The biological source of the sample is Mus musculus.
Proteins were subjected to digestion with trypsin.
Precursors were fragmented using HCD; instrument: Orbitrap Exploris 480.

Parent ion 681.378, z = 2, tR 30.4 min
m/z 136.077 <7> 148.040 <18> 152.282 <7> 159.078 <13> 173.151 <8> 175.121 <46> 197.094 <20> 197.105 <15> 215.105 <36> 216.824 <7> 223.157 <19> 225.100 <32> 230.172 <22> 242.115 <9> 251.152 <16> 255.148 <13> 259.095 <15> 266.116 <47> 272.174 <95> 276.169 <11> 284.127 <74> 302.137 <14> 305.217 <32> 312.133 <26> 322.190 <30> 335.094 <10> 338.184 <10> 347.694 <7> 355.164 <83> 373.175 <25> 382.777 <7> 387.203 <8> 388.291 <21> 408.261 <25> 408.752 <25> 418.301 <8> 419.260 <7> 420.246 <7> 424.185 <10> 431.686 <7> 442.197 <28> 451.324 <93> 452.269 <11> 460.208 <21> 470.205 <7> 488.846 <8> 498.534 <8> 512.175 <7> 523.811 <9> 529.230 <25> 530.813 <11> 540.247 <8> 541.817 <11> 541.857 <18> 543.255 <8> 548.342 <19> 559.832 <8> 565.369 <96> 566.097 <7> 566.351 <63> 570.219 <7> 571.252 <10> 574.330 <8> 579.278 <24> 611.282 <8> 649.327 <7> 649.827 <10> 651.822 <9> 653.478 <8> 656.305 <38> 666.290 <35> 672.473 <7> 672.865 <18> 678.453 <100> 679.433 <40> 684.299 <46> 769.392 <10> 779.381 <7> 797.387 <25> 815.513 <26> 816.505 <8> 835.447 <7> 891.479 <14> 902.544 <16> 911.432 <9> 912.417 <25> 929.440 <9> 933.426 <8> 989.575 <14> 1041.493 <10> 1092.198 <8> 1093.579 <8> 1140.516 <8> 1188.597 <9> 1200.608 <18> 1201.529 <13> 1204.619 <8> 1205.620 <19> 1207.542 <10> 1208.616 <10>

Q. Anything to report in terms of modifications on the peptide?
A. Yes, it carries acetylation on the N-terminus and a TMTpro tag on K10.

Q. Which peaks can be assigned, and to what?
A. y1 +K[+304.2071] at 451.32, y2 +N at 565.37, y3 +L at 678.45, y4 +H at 815.51, y5 +S at 902.54, y6 +S at 989.58, y7++ +A at 530.81, y8++ +S at 574.33, b2 +[+42.0106]-AT at 215.11, b3 +S at 302.14, b4 +A at 373.18, b5 +S at 460.21, b7 +SH at 684.30, b8 +L at 797.39, b9 +N at 911.43, y2-NH3 at 548.34, b2-H2O at 197.09, b3-H2O at 284.13, b4-H2O at 355.16, b5-H2O at 442.20, b6-H2O at 529.23, b7-H2O at 666.29, b8-H2O at 779.38, a7 at 656.31, a8 at 769.39, precursor-NH3++ at 672.87, internal SA at 159.08, internal SH-CO at 197.11, internal HL-CO at 223.16, internal SH at 225.10, internal HL at 251.15, internal SSH at 312.13, internal SHL at 338.18, cleaved tag at 305.22

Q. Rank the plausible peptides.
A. [+42.0106]-ATSASSHLNK[+304.2071]
Posterior probability: 0.99

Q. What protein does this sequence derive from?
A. Glutamine synthetase (Glul, P15105), residues 2 to 11.

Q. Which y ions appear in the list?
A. y1, y2, y3, y4, y5, y6, y7 and y8.

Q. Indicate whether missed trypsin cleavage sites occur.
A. No missed cleavages.